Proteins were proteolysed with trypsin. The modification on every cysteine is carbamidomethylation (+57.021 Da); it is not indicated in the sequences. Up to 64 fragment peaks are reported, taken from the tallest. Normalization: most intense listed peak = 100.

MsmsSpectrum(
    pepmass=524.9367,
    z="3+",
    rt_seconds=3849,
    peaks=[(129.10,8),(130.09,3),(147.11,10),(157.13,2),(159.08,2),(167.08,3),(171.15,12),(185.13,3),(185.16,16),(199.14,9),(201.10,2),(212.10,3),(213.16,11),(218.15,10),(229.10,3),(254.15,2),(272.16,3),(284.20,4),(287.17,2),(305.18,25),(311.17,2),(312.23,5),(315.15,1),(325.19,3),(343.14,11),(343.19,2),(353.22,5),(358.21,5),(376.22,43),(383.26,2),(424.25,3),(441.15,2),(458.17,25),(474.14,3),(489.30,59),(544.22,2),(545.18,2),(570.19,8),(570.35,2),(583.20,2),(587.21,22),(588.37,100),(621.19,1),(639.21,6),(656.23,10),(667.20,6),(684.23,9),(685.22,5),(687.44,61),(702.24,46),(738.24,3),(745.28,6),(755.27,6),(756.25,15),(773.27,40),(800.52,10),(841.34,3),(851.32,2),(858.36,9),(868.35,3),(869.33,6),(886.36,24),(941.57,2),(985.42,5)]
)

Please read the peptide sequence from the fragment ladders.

The precursor ion at m/z 524.9367 carries charge 3+, so its neutral mass is 1571.788 Da.

For the y series, read from the C-terminus and start from water plus a proton (19.018):
y1 147.11: +128.09 = K
y2 218.15: +71.04 = A
y3 305.18: +87.03 = S
y4 376.22: +71.04 = A
y5 489.30: +113.08 = L/I
y6 588.37: +99.07 = V
y7 687.44: +99.07 = V
y8 800.52: +113.08 = L/I
Step from the final y ion to the whole peptide (MH+): 772.28 = unidentified residues

b fragments, read from the N-terminus, starting with one proton (1.007):
b2 229.10: +228.09 = tentatively D + L/I, or E + V, or M + P, or N + N, order unknown
b3 343.14: +114.04 = N
b4 458.17: +115.03 = D
b5 587.21: +129.04 = E
b6 702.24: +115.03 = D
b7 773.27: +71.03 = A
b8 886.36: +113.09 = L/I
b9 985.42: +99.06 = V

These steps get as far as <228.09>NDEDALVVLASAK, leaving the gaps open. L is written for L/I.

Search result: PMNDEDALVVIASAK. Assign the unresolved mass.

- PM: calculated 228.093, observed 228.09
The whole peptide comes to 1571.787 Da, against 1571.788 measured.

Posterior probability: 99%
Annotated peaks: 588.37 [y6], 687.44 [y7], 489.30 [y5], 702.24 [b6], 376.22 [y4], 773.27 [b7], 458.17 [b4], 305.18 [y3], 886.36 [b8], 587.21 [b5], 185.16 [LV-CO internal], 756.25 [b7-NH3], 171.15 [VV-CO internal], 343.14 [b3], 213.16 [LV internal], 147.11 [y1], 800.52 [y8], 218.15 [y2], 858.36 [a8], 199.14 [VV internal], 684.23 [b6-H2O], 129.10 [y1-H2O], 570.19 [b5-NH3], 755.27 [b7-H2O], 745.28 [a7], 869.33 [b8-NH3], 985.42 [b9], 685.22 [b6-NH3], 358.21 [y4-H2O], 312.23 [LVV internal], 284.20 [ALV internal], 229.10 [b2], 130.09 [y1-NH3], 474.14 [NDED internal], 185.13 [AL internal], 868.35 [b8-H2O], 272.16 [IAS internal], 287.17 [y3-H2O], 254.15 [IAS-H2O internal], 159.08 [AS internal], 201.10 [a2], 570.35 [y6-H2O], 157.13 [AL-CO internal], 441.15 [b4-NH3], 315.15 [a3]